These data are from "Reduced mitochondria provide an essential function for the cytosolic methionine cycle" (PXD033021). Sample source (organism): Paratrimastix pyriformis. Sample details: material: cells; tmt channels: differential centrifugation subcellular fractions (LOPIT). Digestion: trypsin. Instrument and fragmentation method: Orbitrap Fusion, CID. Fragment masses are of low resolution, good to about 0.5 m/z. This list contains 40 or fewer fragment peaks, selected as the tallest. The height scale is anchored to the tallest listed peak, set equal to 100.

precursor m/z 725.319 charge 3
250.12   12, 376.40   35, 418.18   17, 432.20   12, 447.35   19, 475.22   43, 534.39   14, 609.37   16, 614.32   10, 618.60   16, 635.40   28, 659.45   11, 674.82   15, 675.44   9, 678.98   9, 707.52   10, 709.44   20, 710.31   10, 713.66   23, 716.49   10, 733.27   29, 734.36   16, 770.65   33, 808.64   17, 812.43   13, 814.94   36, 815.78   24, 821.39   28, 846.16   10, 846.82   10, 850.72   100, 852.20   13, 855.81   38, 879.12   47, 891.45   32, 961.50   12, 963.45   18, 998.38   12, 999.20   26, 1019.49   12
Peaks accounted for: 250.12 (y2+) | 418.18 (y4+) | 475.22 (y5+) | 709.44 (y7+) | 808.64 (y8+) | 1019.49 (b7+) | 618.60 (b9++) | 733.27 (b11++) | 814.94 (b12++) | 850.72 (b13++) | 879.12 (b14++) | 998.38 (b17++) | 614.32 (b4-NH3+) | 609.37 (b9-H2O++) | 674.82 (b10-H2O++) | 710.31 (y7+ 13C)
Proposed peptides:
1) [TMT6plex]-GTNEC[Carbamidomethyl]DIESMVYAGPAAC[Carbamidomethyl]: fairly confident, 90%
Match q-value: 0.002; Protein match: Gut-specific cysteine proteinase (PAPYR_6315, A0ABQ8UFJ1); Position in protein: 274-291; Organism: Paratrimastix pyriformis; Neutral mass: 2172.935 Da; Order not shown by the fragments: G1-I7, E8-S9, P15-A16